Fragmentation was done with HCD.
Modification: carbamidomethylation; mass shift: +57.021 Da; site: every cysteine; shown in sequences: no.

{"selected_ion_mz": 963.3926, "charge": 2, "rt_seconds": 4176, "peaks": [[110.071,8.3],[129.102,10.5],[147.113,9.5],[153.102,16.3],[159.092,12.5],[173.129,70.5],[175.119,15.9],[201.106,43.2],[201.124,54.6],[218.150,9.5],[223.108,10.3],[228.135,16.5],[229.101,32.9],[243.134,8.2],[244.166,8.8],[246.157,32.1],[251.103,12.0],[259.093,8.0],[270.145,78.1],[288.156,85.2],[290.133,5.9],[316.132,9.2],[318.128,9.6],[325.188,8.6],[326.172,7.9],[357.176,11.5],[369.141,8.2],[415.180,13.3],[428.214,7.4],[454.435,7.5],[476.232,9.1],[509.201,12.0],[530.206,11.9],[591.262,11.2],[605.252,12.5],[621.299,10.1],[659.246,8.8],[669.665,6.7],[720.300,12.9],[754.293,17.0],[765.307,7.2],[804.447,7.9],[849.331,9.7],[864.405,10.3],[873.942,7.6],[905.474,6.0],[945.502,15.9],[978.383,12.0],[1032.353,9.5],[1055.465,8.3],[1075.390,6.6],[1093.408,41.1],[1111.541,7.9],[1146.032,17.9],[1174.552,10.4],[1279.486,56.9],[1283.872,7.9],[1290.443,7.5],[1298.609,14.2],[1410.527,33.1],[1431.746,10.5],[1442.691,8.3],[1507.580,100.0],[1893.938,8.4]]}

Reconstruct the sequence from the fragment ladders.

Given a precursor m/z of 963.3926 and a charge of 2+, the neutral mass equals 1924.771 Da.

y ions: C-terminus first, starting mass water plus a proton (19.018):
y1 147.113: +128.095 = K
y2 218.150: +71.037 = A
y4 476.232: +258.082 = a gap consistent with E + E
y5 591.262: +115.030 = D
y6 720.300: +129.038 = E
y8 978.383: +258.083 = a gap consistent with E + E
y9 1093.408: +115.025 = D
y10 1279.486: +186.078 = W
y11 1410.527: +131.041 = M
y12 1507.580: +97.053 = P
Intact peptide (MH+) less the final y ion: 418.20 = an unassigned stretch

Here is the b series, read from the N-terminus and starting from a proton (1.007):
b2 201.124: +200.117 = possibly L/I + S, or T + V (order not shown)
b3 288.156: +87.032 = S

Across the two ladders, b 288.156 to the complement of y 1507.580: 131.05 = M

That gives [200.117]SMPMWD[258.083]ED[258.082]AK; these steps do not settle the rest.

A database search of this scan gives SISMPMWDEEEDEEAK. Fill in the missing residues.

SI weighs 200.116, for the gap of 200.117.
EE weighs 258.085, for the gap of 258.083.
EE weighs 258.085, for the gap of 258.082.
The peptide's calculated mass is 1924.771 Da.

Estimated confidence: very strong
Fragment ions: 147.113 y1 | 218.150 y2 | 476.232 y4 | 591.262 y5 | 720.300 y6 | 978.383 y8 | 1093.408 y9 | 1279.486 y10 | 1410.527 y11 | 1507.580 y12 | 754.293 y12²⁺ | 201.124 b2 | 288.156 b3 | 129.102 y1-H2O | 1075.390 y9-H2O | 270.145 b3-H2O | 173.129 a2 | 201.106 int. MP-CO | 229.101 int. MP | 259.093 int. EE | 316.132 int. SMP | 415.180 int. PMW | 530.206 int. PMWD | 659.246 int. PMWDE | 159.092 imm W